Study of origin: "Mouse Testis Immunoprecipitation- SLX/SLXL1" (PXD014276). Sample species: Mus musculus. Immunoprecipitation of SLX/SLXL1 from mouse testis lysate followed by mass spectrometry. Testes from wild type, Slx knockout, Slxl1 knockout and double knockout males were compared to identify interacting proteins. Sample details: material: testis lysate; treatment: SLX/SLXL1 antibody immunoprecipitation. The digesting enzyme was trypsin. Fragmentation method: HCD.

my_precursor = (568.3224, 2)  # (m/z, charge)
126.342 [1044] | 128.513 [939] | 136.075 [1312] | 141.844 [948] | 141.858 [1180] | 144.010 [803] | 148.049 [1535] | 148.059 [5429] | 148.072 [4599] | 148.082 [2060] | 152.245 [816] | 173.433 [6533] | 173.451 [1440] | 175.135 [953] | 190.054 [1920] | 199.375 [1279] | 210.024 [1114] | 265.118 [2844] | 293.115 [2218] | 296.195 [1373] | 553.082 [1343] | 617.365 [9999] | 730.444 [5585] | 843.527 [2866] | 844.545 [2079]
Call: EYLISLLER
ID confidence: high, 90%
Chemical formula: C52H86N12O16
Calculated monoisotopic mass: 1134.6285 Da
Precursor mass error: +1.6 ppm
Cleavages seen: 3 of 8
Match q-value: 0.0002
Taxon: Mus musculus
Measured neutral mass: 1134.630 Da
Fragment annotation:
126.342 [1044] <unknown> | 128.513 [939] <unknown> | 136.075 [1312] <Y immonium> | 141.844 [948] <unknown> | 141.858 [1180] <unknown> | 144.010 [803] <unknown> | 148.049 [1535] <unknown> | 148.059 [5429] <unknown> | 148.072 [4599] <unknown> | 148.082 [2060] <unknown> | 152.245 [816] <unknown> | 173.433 [6533] <unknown> | 173.451 [1440] <unknown> | 175.135 [953] <unknown> | 190.054 [1920] <unknown> | 199.375 [1279] <unknown> | 210.024 [1114] <unknown> | 265.118 [2844] <a2> | 293.115 [2218] <b2> | 296.195 [1373] <unknown> | 553.082 [1343] <unknown> | 617.365 [9999] <y5> | 730.444 [5585] <y6> | 843.527 [2866] <y7> | 844.545 [2079] <unknown>